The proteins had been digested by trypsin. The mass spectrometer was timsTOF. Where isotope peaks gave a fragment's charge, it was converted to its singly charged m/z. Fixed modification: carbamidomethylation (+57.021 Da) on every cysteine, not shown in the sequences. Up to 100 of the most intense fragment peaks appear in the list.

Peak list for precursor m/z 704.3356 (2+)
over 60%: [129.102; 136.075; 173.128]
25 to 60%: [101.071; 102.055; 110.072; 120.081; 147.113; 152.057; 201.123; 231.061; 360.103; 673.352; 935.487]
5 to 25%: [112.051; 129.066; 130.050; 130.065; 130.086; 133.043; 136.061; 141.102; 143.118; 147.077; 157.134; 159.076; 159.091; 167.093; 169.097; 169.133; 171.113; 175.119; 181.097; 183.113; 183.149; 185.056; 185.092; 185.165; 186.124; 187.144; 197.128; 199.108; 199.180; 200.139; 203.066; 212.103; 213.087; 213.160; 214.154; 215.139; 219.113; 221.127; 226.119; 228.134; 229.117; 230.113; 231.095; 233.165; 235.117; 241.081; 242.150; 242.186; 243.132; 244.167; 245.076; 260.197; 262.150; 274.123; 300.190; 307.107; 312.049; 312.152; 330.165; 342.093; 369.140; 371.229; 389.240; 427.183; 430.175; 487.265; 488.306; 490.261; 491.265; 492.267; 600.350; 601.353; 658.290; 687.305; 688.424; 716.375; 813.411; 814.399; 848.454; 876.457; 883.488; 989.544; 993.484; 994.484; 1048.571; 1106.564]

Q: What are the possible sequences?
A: DDELSCTVVELK [confident, 99%]

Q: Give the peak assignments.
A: 102.055: Imm-E | 129.102: y1-18 | 130.086: y1-17 | 133.043: Imm-C(cam) | 147.113: y1 | 203.066: a2 | 231.061: b2 | 242.186: y2-18 | 260.197: y2 | 300.190: TVV internal | 312.152: ELS-18 internal | 330.165: ELS internal | 342.093: b3-18 | 360.103: b3 | 371.229: y3-18 | 389.240: y3 | 488.306: y4 | 688.424: y6 | 848.454: y7 | 935.487: y8 | 1048.571: y9

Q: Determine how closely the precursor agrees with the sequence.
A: The theoretical m/z is 704.3372, which gives an error of -2.3 ppm.

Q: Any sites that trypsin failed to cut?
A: It has none.

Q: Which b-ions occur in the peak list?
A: b2 and b3.

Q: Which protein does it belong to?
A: Serpina3h protein (Serpina3h, A2RTV1), residues 245 to 256.